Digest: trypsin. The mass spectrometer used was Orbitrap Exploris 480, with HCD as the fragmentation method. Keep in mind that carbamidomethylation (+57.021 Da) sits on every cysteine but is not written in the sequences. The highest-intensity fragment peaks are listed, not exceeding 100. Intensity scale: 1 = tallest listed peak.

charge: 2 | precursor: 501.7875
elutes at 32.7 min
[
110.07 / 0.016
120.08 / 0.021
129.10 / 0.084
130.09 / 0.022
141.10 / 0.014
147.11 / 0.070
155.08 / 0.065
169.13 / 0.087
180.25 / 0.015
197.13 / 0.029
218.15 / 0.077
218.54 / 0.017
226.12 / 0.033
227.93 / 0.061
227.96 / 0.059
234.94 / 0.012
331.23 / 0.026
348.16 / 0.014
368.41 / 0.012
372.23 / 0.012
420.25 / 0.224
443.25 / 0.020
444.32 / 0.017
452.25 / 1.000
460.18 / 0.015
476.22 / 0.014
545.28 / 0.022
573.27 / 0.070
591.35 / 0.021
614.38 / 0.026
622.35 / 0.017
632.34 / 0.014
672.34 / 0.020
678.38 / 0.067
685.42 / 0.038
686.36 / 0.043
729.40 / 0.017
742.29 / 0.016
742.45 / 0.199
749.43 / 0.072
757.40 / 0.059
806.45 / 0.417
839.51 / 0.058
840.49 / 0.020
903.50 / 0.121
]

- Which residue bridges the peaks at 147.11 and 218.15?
  A difference of 71.04 is observed; it matches alanine (A), residue mass 71.04.

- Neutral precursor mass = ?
  1001.560 Da [(m/z − 1.00728) × 2].

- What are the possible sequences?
  VPGASM(+15.99)LLAK
Est. probability: 0.99

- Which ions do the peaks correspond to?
  y1 = 147.11, y2 = 218.15, y3 = 331.23, y4 = 444.32, y5 = 591.35, y6 = 678.38, y7 = 749.43, y8 = 806.45, y9 = 903.50, y9^2 = 452.25, b2 = 197.13, b7 = 672.34, y1-H2O = 129.10, y1-NH3 = 130.09, y7-CH4SO = 685.42, y8-CH4SO = 742.45, y9-CH4SO^2 = 420.25, y9-H2O^2 = 443.25, a2 = 169.13, int(PG) = 155.08, int(PGA) = 226.12, int(SM(+15.99)L) = 348.16, int(PGASM(+15.99)) = 460.18, int(PGASM(+15.99)L) = 573.27

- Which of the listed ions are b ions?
  b2 and b7.

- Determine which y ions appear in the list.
  y1, y2, y3, y4, y5, y6, y7, y8 and y9.

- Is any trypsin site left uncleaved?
  None were missed.

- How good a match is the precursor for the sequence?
  +2.5 ppm, based on a calculated m/z of 501.7863.